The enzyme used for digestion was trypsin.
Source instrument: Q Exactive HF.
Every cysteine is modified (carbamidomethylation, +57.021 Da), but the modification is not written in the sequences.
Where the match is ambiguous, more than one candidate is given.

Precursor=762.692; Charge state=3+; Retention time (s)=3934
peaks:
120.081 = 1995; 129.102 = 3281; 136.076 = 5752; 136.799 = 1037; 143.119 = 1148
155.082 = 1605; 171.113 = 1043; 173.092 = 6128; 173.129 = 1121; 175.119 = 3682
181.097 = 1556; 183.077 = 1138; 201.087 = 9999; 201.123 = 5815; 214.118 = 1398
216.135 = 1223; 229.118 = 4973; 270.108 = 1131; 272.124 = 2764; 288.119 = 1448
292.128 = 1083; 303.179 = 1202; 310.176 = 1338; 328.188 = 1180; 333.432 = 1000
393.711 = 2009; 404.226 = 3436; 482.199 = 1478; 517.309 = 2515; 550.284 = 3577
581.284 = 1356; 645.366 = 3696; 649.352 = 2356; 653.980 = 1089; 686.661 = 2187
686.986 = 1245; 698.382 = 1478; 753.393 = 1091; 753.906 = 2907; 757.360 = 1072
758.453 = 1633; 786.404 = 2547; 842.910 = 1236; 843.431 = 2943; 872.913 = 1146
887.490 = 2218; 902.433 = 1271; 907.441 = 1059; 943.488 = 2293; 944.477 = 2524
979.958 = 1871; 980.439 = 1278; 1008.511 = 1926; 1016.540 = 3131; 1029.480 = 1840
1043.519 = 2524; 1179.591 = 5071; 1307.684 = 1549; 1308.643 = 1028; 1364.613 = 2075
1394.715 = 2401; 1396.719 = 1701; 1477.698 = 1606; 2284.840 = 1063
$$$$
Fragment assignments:
136.076 → immonium Y
175.119 → y(1)
201.123 → a(2)
229.118 → b(2)
310.176 → b(3)-H2O
328.188 → b(3)
393.711 → y(6)++
550.284 → y(4)
649.352 → y(5)
686.661 → y(18)+++
786.404 → y(6)
979.958 → y(17)++
1029.480 → y(18)++
1364.613 → y(11)
1477.698 → y(12)
Peptide: EVVAGSHELGQDYDHVMMLR
Reliability: probable, 90%
Cleavages seen: 8 of 19 | Precursor neutral mass: 2285.054 Da